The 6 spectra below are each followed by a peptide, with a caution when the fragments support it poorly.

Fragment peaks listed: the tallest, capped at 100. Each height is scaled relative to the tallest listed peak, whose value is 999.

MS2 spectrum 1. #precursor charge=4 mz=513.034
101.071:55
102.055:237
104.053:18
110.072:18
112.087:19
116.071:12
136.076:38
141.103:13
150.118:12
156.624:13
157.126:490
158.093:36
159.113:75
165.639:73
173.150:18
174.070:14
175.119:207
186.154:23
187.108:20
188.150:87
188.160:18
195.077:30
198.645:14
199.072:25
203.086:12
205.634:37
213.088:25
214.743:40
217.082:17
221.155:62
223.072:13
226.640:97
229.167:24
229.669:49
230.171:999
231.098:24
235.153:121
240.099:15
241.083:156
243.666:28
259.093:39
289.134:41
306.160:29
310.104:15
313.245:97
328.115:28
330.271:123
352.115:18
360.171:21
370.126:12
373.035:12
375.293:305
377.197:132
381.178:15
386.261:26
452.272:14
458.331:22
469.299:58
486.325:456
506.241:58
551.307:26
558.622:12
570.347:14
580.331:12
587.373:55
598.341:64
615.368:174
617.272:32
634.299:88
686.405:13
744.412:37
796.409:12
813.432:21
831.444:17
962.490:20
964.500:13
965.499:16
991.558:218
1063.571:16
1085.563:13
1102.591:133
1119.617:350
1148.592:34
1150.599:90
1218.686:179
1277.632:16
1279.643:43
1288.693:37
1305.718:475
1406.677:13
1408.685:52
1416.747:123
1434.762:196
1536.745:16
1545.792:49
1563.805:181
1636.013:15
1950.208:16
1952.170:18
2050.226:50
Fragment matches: 101.07: imm. Q, 102.06: imm. E, 104.05: imm. M, 112.09: imm. R-17, 158.09: y1-17, 159.11: int(SV-28), 175.12: y1, 187.11: int(SV), 199.07: int(ES-18), 203.09: int(AM), 217.08: int(ES), 230.17: whole tag, 231.10: int(EE-28), 235.15: b2-17^2, 241.08: int(EE-18), 243.67: b2^2, 259.09: int(EE), 289.13: y2-17, 306.16: y2, 330.27: a1, 360.17: y3-17, 377.20: y3, 458.33: a2, 469.30: b2-17, 486.33: b2, 506.24: y4, 551.31: y7-18^2, 587.37: a3, 598.34: b3-17, 615.37: b3, 617.27: y5-17, 634.30: y5, 686.41: int(K(+229.16)QEA), 744.41: b4, 813.43: b5-18, 831.44: b5, 991.56: y6, 1102.59: y7-17, 1119.62: y7, 1218.69: y8, 1288.69: y9-17, 1305.72: y9, 1416.75: y10-18, 1434.76: y10, 1545.79: y11-18, 1563.81: y11
Sequence: (+229.16)-KQEESVQK(+229.16)QEAMR
Estimated confidence: 75%
Not ruled out: K(+229.16)QEESVQK(+229.16)QEAMR [20%]
Neutral mass: 2048.107 Da

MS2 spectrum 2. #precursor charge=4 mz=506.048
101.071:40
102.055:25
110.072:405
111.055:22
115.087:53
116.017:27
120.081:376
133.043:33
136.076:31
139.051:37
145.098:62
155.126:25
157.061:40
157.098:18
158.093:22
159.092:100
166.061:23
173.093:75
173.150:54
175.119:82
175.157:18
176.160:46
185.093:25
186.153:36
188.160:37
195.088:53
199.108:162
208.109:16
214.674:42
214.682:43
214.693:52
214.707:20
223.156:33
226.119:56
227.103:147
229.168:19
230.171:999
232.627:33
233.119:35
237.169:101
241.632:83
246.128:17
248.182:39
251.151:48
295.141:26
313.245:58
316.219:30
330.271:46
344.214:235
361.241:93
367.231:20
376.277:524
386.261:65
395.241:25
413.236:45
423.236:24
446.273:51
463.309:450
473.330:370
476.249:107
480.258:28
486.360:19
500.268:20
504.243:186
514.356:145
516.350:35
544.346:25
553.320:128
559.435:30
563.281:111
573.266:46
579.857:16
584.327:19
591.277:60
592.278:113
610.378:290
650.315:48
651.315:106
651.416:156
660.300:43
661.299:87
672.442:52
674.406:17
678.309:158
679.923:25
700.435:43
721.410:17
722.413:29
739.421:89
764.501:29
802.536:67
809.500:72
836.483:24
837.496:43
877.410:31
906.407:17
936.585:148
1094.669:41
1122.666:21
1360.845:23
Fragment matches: 101.07: imm. Q, 110.07: imm. H, 145.10: a2, 159.09: imm. W, 173.09: b2, 230.17: whole tag, 237.17: y2^2, 376.28: y1, 395.24: a4, 423.24: b4, 473.33: y2, 480.26: b5, 514.36: int(GVK(+229.16)), 553.32: b8-17^2, 651.42: int(HGVK(+229.16)), 674.41: y4, 700.44: int(GVK(+229.16)W), 936.59: b7, 1094.67: a8, 1122.67: b8
Sequence: TALHGVK(+229.16)WPQSNPK(+229.16)
Estimated confidence: 99%
Not ruled out: none found
Mods: a TMT 6/10/11-plex tag on K7 and a TMT 6/10/11-plex tag on K14; Molecular formula: C87[13C]8H151N23[15N]2O23; Explained intensity: 40%; Protein's organism: Homo sapiens; Neutral mass: 2020.163 Da

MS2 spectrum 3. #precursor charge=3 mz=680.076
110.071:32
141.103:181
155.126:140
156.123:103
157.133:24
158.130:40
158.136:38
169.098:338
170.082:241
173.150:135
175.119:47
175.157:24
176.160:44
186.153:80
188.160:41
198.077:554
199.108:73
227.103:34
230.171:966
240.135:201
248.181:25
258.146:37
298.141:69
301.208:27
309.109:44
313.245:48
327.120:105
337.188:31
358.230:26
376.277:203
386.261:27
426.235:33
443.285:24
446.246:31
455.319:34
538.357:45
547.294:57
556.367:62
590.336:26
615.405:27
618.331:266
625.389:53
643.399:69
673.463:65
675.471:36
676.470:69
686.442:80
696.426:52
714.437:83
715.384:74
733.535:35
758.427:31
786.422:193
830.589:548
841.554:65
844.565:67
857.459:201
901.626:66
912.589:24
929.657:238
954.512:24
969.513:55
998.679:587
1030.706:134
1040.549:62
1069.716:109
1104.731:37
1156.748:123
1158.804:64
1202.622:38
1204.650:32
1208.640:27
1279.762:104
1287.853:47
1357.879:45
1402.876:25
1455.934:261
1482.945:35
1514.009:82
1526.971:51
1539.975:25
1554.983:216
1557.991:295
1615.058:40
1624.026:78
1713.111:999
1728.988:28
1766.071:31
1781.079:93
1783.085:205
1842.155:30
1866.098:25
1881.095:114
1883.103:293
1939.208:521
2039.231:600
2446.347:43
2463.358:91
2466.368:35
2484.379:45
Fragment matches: 230.17: whole tag, 376.28: y1, 733.54: y2, 830.59: y3, 901.63: y4, 969.51: b6, 998.68: y5, 1040.55: b7, 1069.72: y6, 1156.75: y7, 1208.64: b9
Sequence: (+229.16)-PEPTK(+100.02)SAPAPK(+229.16)K(+229.16)
Estimated confidence: 30%
Not ruled out: none found
Neutral mass: 2037.206 Da

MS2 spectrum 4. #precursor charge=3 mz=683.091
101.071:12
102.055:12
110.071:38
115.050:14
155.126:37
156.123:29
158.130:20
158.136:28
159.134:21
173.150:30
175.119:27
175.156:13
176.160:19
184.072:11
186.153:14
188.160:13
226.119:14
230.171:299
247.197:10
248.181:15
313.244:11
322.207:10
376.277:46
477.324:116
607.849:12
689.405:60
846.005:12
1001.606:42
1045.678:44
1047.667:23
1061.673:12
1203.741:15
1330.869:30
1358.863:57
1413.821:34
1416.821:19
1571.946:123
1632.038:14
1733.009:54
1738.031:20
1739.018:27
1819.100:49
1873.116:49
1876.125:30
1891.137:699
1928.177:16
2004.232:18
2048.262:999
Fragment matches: 102.06: imm. E, 230.17: whole tag, 376.28: y1, 477.32: y2, 689.41: y4, 1001.61: b5, 1330.87: a6, 1358.86: b6, 1632.04: y8
Sequence: (+229.16)-GEK(+229.16)VEK(+229.16)PDTK(+229.16)
Estimated confidence: 85%
Not ruled out: none found
Mods: a TMT 6/10/11-plex tag on the N-terminus, a TMT 6/10/11-plex tag on K3, a TMT 6/10/11-plex tag on K6 and a TMT 6/10/11-plex tag on K10; Molecular formula: C80[13C]16H163N17[15N]4O26; Explained intensity: 20%; Protein's organism: Homo sapiens; Neutral mass: 2046.251 Da; Cleavage: one end was not made by the enzyme

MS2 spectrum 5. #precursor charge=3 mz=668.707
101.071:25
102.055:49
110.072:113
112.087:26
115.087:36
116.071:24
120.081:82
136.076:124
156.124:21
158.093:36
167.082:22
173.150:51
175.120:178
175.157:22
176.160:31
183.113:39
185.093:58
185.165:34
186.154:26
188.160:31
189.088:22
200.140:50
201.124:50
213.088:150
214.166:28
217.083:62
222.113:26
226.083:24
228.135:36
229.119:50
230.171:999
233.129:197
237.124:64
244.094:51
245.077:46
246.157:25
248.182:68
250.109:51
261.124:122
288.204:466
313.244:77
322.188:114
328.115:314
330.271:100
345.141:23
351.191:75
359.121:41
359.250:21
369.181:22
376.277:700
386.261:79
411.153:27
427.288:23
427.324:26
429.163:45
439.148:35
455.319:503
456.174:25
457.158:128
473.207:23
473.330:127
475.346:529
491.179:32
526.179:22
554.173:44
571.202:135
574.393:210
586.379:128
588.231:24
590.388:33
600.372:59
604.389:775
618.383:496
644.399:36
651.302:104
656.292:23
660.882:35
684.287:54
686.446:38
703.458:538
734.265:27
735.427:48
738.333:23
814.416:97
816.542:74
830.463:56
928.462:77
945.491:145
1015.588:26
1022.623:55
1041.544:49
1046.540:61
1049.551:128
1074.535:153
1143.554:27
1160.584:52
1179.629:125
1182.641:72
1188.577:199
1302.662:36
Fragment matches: 102.06: imm. E, 136.08: imm. Y, 185.09: int(PD-28), 200.14: int(NL-28), 201.12: int(VE-28), 213.09: int(PD), 217.08: int(DE-28), 226.08: int(EN-18), 228.14: int(NL), 229.12: int(VE), 230.17: whole tag, 233.13: int(PY-28), 244.09: int(EN), 245.08: int(DE), 261.12: int(PY), 328.12: int(PDD), 330.27: a1, 359.12: int(DEN), 359.25: y1-17, 376.28: y1, 427.32: a2, 455.32: b2, 457.16: int(PDDE), 473.21: int(PYPD), 475.35: y2, 491.18: int(YPDD), 571.20: int(PDDEN), 586.38: y3-18, 588.23: int(PYPDD), 590.39: a3, 600.37: b3-18, 604.39: y3, 618.38: b3, 684.29: int(PDDENL), 703.46: y4, 816.54: y5, 830.46: b5, 928.46: b6-17, 945.49: b6, 1046.54: a7, 1074.54: b7, 1160.58: a8, 1188.58: b8
Sequence: K(+229.16)PYPDDENLVEVK(+229.16)
Estimated confidence: 99%
Not ruled out: none found
Mods: a TMT 6/10/11-plex tag on K1 and a TMT 6/10/11-plex tag on K13; Molecular formula: C85[13C]8H148N18[15N]2O28; Explained intensity: 69%; Neutral mass: 2003.099 Da

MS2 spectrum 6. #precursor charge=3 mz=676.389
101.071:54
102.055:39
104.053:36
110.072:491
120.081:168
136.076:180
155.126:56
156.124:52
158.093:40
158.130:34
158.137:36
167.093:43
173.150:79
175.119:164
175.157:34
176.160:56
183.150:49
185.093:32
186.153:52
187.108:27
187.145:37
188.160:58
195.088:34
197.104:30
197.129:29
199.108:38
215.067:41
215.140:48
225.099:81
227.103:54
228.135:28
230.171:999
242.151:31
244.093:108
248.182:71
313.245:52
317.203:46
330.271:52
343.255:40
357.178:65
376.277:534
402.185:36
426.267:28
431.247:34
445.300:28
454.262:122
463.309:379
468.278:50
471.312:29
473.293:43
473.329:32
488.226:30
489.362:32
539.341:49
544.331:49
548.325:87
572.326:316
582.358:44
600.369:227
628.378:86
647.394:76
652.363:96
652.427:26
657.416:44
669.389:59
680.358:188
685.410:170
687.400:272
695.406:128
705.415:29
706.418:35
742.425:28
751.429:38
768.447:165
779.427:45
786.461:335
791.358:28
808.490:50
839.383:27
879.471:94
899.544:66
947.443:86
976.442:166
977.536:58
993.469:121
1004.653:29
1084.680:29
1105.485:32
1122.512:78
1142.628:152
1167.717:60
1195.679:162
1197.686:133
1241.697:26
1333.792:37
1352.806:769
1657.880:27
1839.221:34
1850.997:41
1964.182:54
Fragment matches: 101.07: imm. Q, 110.07: imm. H, 230.17: whole tag, 357.18: int(LQD), 376.28: y1, 445.30: y2-18, 463.31: y2, 544.33: a2, 572.33: b2, 582.36: y3-18, 600.37: y3, 657.42: a3, 669.39: y4-18, 685.41: b3, 687.40: y4, 768.45: b4-18, 786.46: b4, 899.54: b5, 1142.63: b7, 1241.70: b8
Sequence: (+229.16)-NK(+100.02)ITLQDVVSHSK(+229.16)
Estimated confidence: 90%
Not ruled out: none found
Mods: a TMT 6/10/11-plex tag on the N-terminus, succinylation on K2 and a TMT 6/10/11-plex tag on K13; Molecular formula: C83[13C]8H153N21[15N]2O28; Explained intensity: 45%; Protein's organism: Homo sapiens; Neutral mass: 2026.145 Da

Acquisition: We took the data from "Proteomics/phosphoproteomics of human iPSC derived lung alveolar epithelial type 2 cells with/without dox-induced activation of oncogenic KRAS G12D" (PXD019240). organism=Homo sapiens. Proteins were digested with trypsin. Spectrometer: Q Exactive HF-X. Processing: isotope clusters collapsed and converted to charge 1; other peaks left as measured.